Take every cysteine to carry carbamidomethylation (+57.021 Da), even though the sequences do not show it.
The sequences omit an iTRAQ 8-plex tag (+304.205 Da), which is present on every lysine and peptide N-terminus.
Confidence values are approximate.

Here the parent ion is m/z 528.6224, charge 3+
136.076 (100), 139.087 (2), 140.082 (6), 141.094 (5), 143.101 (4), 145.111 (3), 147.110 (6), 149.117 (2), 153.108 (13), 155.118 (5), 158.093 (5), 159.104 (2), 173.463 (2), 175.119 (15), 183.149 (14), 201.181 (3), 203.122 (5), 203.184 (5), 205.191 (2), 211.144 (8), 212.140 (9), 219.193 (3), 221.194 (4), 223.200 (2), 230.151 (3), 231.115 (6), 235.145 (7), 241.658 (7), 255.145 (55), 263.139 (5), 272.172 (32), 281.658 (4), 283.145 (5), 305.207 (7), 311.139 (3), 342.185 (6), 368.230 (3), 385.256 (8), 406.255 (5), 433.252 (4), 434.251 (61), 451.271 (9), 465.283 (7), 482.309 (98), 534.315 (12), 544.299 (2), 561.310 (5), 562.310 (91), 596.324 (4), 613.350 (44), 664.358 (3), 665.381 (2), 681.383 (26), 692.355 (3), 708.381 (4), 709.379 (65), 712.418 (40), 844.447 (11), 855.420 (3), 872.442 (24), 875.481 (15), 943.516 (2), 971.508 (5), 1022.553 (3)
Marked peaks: {"y1 +R": 175.119, "y2 +P": 272.172, "y3 +L": 385.256, "y4 +P": 482.309, "y4++": 241.658, "y5 +M": 613.350, "y6 +V": 712.418, "y7 +Y": 875.481, "y8 +F": 1022.553, "b1 +E": 434.251, "b2 +Q": 562.310, "b3 +F": 709.379, "b4 +Y": 872.442, "b5 +V": 971.508, "y1-NH3": 158.093, "y2-NH3": 255.145, "y3-NH3": 368.230, "y4-NH3": 465.283, "y5-NH3": 596.324, "b2-H2O": 544.299, "b3-NH3": 692.355, "b4-NH3": 855.420, "a2": 534.315, "a3": 681.383, "a4": 844.447, "a5": 943.516, "internal-PL-CO": 183.149, "internal-VM-CO": 203.122, "internal-PL": 211.144, "internal-VM": 231.115, "internal-YV-CO": 235.145, "internal-YV": 263.139, "internal-FY-CO": 283.145, "internal-FY": 311.139, "internal-MPL": 342.185, "immonium Y": 136.076}
Likeliest peptide: EQFYVMPLPR
Match confidence: secure, 99%
Chemical formula: C67[13C]7H114N17[15N]O18S | Calculated mass: 1582.8484 Da | Matched intensity: 86% | Cleavages seen: 9 of 9 | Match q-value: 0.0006 | Cleavage: one end was not made by the enzyme | Order taken from the database: none

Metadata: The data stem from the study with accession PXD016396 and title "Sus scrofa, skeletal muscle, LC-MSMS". Derived from Sus scrofa domesticus. Sample conditions: run type: fraction series; strain: Duroc x Landrace x Large White crossbred; material: longissimus dorsi skeletal muscle; multiplexed diets: control (1.31% lysine), lysine deficiency (0.83% lysine), lysine rescue, pooled reference; fraction: 8. Digested with trypsin. Spectra from Orbitrap Fusion, fragmentation method HCD.